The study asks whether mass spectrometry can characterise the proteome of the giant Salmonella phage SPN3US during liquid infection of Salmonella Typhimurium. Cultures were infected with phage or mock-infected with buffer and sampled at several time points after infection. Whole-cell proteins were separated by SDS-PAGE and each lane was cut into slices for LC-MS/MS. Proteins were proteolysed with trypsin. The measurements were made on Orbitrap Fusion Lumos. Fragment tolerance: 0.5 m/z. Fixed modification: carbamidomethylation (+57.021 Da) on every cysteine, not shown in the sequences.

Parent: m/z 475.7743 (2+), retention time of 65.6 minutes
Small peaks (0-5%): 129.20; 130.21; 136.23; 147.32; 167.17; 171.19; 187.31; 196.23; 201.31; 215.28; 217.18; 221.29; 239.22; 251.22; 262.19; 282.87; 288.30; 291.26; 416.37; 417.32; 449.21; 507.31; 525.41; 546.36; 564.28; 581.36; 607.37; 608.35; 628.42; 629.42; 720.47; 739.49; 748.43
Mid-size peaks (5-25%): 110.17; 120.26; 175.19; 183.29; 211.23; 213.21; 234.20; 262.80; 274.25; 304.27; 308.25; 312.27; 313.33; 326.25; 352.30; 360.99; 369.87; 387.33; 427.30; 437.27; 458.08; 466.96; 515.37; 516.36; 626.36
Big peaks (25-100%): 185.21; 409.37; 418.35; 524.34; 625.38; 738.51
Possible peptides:
  DPLTHLVR	secure
Modified residues: none
Mass error: -0.5 ppm
Explained intensity: 74%
Bonds covered: 7 of 7
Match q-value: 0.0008
Specificity: one end was not made by the enzyme
Stretches of unproven order: none
Explained peaks: imm H (110.17) | y1 (175.19) | a2 (185.21) | b2 (213.21) | y4++ (262.80) | y2 (274.25) | b3-H2O (308.25) | y5++ (313.33) | b3 (326.25) | y6++ (369.87) | y3 (387.33) | y7-H2O++ or b4-H2O (409.37) | y7++ (418.35) | b4 (427.30) | p-H2O++ (466.96) | y4 (524.34) | y4 isotope (525.41) | b5-H2O (546.36) | b5 (564.28) | y5-H2O (607.37) | y5 (625.38) | y5 isotope (626.36) | y6-H2O (720.47) | y6 (738.51) | y6 isotope (739.49)